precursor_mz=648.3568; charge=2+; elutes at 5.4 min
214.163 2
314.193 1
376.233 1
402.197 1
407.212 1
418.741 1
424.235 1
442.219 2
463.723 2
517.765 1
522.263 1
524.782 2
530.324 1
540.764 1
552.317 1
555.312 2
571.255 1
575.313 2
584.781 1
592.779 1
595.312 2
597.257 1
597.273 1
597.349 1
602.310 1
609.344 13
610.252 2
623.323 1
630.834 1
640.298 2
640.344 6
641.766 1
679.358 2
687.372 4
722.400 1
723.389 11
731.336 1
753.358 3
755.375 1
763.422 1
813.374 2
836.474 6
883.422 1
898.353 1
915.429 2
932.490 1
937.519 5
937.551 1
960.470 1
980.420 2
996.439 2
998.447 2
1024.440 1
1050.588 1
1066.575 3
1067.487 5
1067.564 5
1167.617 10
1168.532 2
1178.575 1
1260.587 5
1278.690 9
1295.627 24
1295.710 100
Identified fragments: y7^2+ at 418.741 | y9-H2O^2+ at 524.782 | b5-H2O at 555.312 | y10-H2O^2+ at 575.313 | y5 at 609.344 | b6 at 687.372 | y6 at 723.389 | y7 at 836.474 | y8 at 937.519 | y9 at 1066.575 | y10 at 1167.617 | parent at 1295.710
Peptide matches:
  KTETLNPHTVR, 99%
Modified residues: none
Share of listed intensity explained: 57%
Cleavages seen: 6 of 10
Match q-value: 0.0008
Neutral mass: 1294.699 Da
Order not shown by the fragments: P7-R11

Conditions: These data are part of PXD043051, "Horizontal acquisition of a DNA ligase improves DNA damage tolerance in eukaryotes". Taxonomy: Adineta vaga. Recorded for this sample: material: whole animal soluble protein extract. The proteins underwent trypsin digestion. MS/MS acquired on timsTOF Pro.